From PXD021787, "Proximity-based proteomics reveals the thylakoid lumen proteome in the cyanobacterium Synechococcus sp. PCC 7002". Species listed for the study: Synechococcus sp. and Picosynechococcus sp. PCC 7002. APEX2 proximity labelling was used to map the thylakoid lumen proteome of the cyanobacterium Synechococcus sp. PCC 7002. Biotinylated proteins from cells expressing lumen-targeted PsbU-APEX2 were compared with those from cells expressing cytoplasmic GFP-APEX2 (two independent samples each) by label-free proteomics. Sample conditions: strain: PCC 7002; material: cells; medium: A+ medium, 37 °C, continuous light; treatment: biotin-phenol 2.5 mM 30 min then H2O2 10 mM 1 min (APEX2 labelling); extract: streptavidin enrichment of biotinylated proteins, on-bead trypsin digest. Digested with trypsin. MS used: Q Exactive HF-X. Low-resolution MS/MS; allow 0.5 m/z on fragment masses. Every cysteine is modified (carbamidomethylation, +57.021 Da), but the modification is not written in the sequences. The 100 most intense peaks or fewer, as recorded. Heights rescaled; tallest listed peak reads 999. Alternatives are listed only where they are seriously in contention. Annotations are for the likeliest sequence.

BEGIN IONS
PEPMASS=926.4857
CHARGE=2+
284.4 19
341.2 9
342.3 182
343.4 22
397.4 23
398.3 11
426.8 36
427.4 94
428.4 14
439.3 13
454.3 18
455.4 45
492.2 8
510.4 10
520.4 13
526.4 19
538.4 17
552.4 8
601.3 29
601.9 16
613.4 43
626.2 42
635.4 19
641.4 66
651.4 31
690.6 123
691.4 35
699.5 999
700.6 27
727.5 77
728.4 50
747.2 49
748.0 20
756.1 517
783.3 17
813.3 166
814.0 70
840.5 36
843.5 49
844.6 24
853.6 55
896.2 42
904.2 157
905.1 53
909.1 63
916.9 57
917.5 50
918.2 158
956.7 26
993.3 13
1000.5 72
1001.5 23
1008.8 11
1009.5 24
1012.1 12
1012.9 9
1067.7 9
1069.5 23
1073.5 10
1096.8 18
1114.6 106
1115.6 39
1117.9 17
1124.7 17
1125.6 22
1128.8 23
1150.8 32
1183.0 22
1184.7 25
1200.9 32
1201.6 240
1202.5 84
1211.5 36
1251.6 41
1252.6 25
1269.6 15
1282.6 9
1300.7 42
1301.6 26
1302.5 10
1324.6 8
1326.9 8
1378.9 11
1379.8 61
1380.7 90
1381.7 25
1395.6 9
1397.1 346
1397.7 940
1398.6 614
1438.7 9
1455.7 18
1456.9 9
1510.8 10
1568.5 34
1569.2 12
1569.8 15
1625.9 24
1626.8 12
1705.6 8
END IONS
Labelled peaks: 397.4 = y3 +IHK, 526.4 = y4 +E, 613.4 = y5 +S, 727.5 = y6 +N, 840.5 = y7 +I, 1000.5 = y8 +C, 1114.6 = y9 +N, 1201.6 = y10 +S, 601.3 = y10^2, 1300.7 = y11 +V, 1397.7 = y12 +P, 699.5 = y12^2, 756.1 = y13^2 +I, 1625.9 = y14 +D, 813.3 = y14^2, 342.3 = b3 +LID, 455.4 = b4 +I, 651.4 = b6 +PV, 1125.6 = b10, 1455.7 = b13 +NSE, 1184.7 = y10-NH3, 1379.8 = y12-H2O, 1380.7 = y12-NH3, 690.6 = y12-H2O^2, 427.4 = a4, 917.5 = precursor-H2O^2, 1001.5 = y8 iso1, 1115.6 = y9 iso1, 1202.5 = y10 iso1, 1301.6 = y11 iso1, 1381.7 = y12-NH3 iso1, 1398.6 = y12 iso1, 1456.9 = b13 iso1, 1626.8 = y14 iso1
Assignment: LIDIPVSNCINSEIHK
Confidence: 99%
Modified residues: only the fixed ones
Molecular formula: C80H134N22O26S
Calculated mass: 1850.9560 Da
Error: +0.4 ppm
Intensity explained: 69%
Bond coverage: 12 of 15
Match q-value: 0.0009
Protein match: Glucose-1-phosphate adenylyltransferase (glgC, B1XLF1)
Protein positions: 37-52
Residues the ladder does not order: I14-K16